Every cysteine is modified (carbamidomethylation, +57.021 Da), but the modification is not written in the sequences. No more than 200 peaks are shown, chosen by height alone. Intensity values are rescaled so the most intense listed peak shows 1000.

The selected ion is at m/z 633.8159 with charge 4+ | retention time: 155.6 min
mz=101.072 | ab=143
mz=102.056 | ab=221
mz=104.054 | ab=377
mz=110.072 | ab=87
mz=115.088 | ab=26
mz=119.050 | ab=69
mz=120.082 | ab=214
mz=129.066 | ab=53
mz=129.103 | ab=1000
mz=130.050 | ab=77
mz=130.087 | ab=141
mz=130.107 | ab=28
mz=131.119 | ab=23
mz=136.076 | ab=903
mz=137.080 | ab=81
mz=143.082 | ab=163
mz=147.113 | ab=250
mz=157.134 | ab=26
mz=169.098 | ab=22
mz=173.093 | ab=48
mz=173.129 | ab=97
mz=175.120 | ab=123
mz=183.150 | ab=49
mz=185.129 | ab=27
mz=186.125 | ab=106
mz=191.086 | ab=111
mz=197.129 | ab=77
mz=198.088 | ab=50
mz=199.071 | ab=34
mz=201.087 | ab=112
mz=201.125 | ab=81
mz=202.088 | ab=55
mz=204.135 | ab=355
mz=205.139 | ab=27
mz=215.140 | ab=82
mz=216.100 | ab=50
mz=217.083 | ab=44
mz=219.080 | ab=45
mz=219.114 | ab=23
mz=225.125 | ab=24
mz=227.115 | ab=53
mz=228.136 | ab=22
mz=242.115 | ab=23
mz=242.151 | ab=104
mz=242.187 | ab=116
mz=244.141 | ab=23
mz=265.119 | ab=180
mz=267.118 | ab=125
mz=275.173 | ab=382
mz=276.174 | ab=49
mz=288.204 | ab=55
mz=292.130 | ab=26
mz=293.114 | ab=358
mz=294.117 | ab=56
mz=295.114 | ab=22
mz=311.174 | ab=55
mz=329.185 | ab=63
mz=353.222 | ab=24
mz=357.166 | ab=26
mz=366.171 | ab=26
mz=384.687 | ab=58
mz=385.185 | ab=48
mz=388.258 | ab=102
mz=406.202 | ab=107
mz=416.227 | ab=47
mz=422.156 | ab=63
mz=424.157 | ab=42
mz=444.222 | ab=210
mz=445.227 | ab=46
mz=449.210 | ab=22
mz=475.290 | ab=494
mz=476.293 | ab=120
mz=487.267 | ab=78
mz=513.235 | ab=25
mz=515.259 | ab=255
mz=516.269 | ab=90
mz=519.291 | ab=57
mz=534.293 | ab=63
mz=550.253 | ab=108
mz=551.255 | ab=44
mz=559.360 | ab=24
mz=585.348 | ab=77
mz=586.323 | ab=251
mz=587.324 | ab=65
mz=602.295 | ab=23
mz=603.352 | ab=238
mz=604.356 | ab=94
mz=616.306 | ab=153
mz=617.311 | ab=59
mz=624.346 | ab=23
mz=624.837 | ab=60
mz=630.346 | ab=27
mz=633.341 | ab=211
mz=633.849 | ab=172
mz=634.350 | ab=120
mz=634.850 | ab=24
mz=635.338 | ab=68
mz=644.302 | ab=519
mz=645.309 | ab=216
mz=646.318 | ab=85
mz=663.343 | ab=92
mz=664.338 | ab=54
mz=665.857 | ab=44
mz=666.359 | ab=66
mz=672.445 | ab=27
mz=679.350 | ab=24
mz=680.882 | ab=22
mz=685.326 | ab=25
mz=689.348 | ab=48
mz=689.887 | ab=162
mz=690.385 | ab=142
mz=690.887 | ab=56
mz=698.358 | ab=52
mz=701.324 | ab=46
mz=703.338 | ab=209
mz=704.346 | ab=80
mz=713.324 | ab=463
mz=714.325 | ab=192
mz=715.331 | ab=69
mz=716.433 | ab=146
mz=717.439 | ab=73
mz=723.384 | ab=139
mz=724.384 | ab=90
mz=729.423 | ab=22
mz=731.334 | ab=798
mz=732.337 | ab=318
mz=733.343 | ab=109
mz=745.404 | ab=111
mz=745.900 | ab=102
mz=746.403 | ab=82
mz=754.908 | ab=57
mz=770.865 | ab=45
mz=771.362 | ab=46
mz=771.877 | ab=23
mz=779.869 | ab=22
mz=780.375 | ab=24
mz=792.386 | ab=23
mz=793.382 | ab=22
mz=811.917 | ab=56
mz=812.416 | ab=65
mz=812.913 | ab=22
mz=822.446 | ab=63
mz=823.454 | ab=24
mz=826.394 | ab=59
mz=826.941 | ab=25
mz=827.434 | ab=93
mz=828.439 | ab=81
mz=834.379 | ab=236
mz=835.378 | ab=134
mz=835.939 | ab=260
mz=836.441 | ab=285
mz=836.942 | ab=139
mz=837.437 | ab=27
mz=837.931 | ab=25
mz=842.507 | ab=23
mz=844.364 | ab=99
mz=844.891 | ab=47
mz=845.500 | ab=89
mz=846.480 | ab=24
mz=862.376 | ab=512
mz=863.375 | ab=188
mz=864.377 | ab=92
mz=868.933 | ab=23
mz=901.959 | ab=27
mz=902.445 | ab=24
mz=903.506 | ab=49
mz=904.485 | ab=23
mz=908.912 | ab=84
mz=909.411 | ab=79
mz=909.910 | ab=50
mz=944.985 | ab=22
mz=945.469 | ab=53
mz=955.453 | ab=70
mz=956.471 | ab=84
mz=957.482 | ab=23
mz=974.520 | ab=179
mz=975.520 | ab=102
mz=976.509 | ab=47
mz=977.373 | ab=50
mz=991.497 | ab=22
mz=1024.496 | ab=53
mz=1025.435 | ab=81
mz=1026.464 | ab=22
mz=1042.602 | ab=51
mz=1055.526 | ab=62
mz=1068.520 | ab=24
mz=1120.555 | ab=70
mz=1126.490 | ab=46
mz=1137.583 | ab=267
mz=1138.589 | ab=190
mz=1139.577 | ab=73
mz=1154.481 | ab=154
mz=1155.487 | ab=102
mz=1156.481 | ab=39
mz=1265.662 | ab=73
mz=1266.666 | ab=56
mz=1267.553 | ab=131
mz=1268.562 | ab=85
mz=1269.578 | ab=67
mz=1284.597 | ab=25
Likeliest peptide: SRAEAESMYQ(+0.98)IKYEELQSLAGK
Match probability: 99%
Alternative assignments: n/a
Precursor error: +5.2 ppm; Backbone bonds with an ion: 17 of 21; Protein: Keratin, type II cytoskeletal 8 (KRT8, P05787); Residues: 274-295; Protein's organism: Homo sapiens; Residues whose order the peaks leave open: S1-R2, A3-E4, I11-K12
Annotated peaks:
- Q immonium, 101.072
- E immonium, 102.056
- M immonium, 104.054
- internal-AG, 129.066
- y1-18, 129.103
- y1-17, 130.087
- y1-18 13C, 130.107
- Y immonium, 136.076
- Y immonium 13C, 137.080
- y1, 147.113
- internal-LA-28, 157.134
- internal-AE-28, 173.093
- internal-SL-28, 173.129
- internal-LA, 185.129
- y2-18, 186.125
- internal-SM-28, 191.086
- internal-QS-18, 198.088
- internal-ES-18, 199.071
- internal-AE, 201.087
- internal-SL, 201.125
- y2, 204.135
- y2 13C, 205.139
- internal-QS, 216.100
- internal-ES, 217.083
- internal-SM, 219.080
- b2-17, 227.115
- internal-LQ, 242.151
- internal-IK, 242.187
- b2, 244.141
- internal-YQ(+0.98)-28, 265.119
- internal-MY-28, 267.118
- y3, 275.173
- y3 13C, 276.174
- internal-YQ(+0.98), 293.114
- internal-YQ(+0.98) 13C, 294.117
- internal-MY, 295.114
- internal-LQS-18, 311.174
- internal-LQS, 329.185
- b7-18^2, 357.166
- b7^2, 366.171
- y4, 388.258
- internal-YQ(+0.98)I, 406.202
- a4, 416.227
- internal-YEE, 422.156
- internal-MYQ(+0.98), 424.157
- b4, 444.222
- b4 13C, 445.227
- y5, 475.290
- y5 13C, 476.293
- a5, 487.267
- b5, 515.259
- internal-YQ(+0.98)IK, 534.293
- internal-KYEE, 550.253
- internal-KYEE 13C, 551.255
- y6-17, 586.323
- y6-17 13C, 587.324
- y6, 603.352
- y6 13C, 604.356
- a6, 616.306
- a6 13C, 617.311
- b6, 644.302
- b6 13C, 645.309
- b6 13C2, 646.318
- y12-18^2, 680.882
- y12^2, 689.887
- y12^2 13C, 690.385
- y12^2 13C2, 690.887
- a7, 703.338
- a7 13C, 704.346
- b7-18, 713.324
- b7-18 13C, 714.325
- b7-18 13C2, 715.331
- y7, 716.433
- y7 13C, 717.439
- b7, 731.334
- b7 13C, 732.337
- b7 13C2, 733.343
- y13-18^2, 745.404
- y13-18^2 13C, 745.900
- y13-18^2 13C2, 746.403
- b13-18^2, 770.865
- b13-18^2 13C, 771.362
- b13^2, 779.869
- b13^2 13C, 780.375
- y14-18^2, 826.941
- a8, 834.379
- a8 13C, 835.378
- y14^2, 835.939
- y14^2 13C, 836.441
- y14^2 13C2, 836.942
- y14^2 13C3, 837.437
- b8-18, 844.364
- b8, 862.376
- b8 13C, 863.375
- b8 13C2, 864.377
- b15^2, 908.912
- b15^2 13C, 909.411
- b15^2 13C2, 909.910
- y9, 974.520
- y9 13C, 975.520
- b9, 1025.435
- y10-17, 1120.555
- a10, 1126.490
- y10, 1137.583
- y10 13C, 1138.589
- b10, 1154.481
- b10 13C, 1155.487
- b10 13C2, 1156.481

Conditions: The sample was sourced from Homo sapiens. Experimental condition: material: cell line; strain: OVCA433. Digestion protease: trypsin. Fragmentation | HCD.